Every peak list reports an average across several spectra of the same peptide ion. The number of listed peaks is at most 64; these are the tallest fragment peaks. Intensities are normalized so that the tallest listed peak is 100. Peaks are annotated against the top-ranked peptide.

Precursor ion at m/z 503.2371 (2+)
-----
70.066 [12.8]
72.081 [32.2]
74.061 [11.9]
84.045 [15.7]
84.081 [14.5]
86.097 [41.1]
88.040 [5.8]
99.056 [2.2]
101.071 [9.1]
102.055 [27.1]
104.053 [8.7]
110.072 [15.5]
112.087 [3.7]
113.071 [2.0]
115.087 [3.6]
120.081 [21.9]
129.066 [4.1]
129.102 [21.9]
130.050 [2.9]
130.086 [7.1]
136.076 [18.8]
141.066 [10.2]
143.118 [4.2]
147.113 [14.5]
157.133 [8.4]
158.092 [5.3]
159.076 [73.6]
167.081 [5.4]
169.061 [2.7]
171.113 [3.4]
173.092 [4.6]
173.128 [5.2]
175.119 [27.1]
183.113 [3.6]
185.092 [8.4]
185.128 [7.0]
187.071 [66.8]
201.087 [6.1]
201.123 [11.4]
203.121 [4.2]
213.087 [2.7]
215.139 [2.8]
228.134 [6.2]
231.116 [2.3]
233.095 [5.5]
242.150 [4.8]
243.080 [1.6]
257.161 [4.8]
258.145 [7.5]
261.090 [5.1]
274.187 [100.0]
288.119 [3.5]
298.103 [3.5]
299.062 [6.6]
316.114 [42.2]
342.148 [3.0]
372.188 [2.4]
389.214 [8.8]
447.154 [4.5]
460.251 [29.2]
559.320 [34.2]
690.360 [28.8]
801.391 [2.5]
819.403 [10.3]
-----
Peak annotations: 175.119 (y1); 274.187 (y2); 389.214 (y3); 460.251 (y4); 559.320 (y5); 690.360 (y6); 819.403 (y7); 187.071 (b2); 316.114 (b3); 447.154 (b4); 158.092 (y1-NH3); 257.161 (y2-NH3); 372.188 (y3-NH3); 801.391 (y7-H2O); 169.061 (b2-H2O); 298.103 (b3-H2O); 88.040 (a1); 159.076 (a2); 288.119 (a3); 143.118 (internal VA-CO); 171.113 (internal VA); 173.092 (internal AE-CO); 201.087 (internal AE); 203.121 (internal MV-CO); 231.116 (internal MV); 233.095 (internal EM-CO); 243.080 (internal EM-H2O); 261.090 (internal EM); 72.081 (imm(V)); 84.045 (imm(E-H2O)); 102.055 (imm(E)); 104.053 (imm(M)); 112.087 (imm(R-NH3))
Best candidate: DAEMVADVR 99%
Modified residues: none
Elemental formula: C40H68N12O16S
Calculated mass: 1004.4597 Da
Share of listed intensity explained: 66%
Protein match: Adenosylmethionine-8-amino-7-oxononanoate aminotransferase (bioA, P12995)
Protein positions: 352-360
Species: Escherichia coli
Order not fixed by the main ion series: D1-A2

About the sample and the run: Source organism: Escherichia coli. For these spectra the fragmentation method was HCD.